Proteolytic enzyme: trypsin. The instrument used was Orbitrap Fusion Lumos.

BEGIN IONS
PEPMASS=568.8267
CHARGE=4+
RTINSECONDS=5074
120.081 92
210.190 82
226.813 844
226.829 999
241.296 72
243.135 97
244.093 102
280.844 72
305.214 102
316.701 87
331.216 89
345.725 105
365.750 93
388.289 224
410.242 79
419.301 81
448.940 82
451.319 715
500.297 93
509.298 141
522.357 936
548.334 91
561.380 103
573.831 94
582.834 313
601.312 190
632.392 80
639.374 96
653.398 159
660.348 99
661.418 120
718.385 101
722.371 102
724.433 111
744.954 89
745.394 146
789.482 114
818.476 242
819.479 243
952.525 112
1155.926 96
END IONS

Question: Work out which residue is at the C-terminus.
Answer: K = lysine.

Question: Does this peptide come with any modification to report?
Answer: Yes. To report: a TMTpro tag on K2 and a TMTpro tag on K16.

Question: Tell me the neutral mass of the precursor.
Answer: First m/z − 1.00728, then × 4: 2271.278 Da.

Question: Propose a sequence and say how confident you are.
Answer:
  LK(tmtpro)DAGLDFIEAAAMAK(tmtpro) 99%

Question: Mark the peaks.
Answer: 522.357 y2 | 451.319 y1 | 582.834 b8²⁺ | 653.398 y3 | 509.298 b7²⁺ | 661.418 b3 | 789.482 b5 | 724.433 y4 | 244.093 DAG internal | 305.214 tag ion | 639.374 b9²⁺ | 573.831 b8-H2O²⁺ | 500.297 b7-H2O²⁺ | 120.081 F immonium | 331.216 b3²⁺